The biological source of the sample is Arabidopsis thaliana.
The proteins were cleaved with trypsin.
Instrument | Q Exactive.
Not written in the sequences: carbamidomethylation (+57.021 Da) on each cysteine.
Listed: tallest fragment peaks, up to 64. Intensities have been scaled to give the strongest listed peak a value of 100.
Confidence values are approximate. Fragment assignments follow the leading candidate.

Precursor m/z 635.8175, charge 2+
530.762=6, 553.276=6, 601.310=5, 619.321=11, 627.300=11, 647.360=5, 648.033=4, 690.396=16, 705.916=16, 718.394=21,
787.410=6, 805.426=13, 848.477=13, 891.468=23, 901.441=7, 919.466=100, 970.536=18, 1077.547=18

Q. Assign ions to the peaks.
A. 619.321 [b5+] | 718.394 [b6+] | 805.426 [b7+] | 919.466 [b8+] | 553.276 [b9++] | 601.310 [b5-H2O+] | 787.410 [b7-H2O+] | 690.396 [a6+] | 891.468 [a8+] | 627.300 [p-NH3++]

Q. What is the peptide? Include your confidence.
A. LRDFSVSNWF
Confidence: 0.99

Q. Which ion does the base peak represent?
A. The peak at m/z 919.466 comes from b8+, that is, the first 8 residues (LRDFSVSN), charge 1+.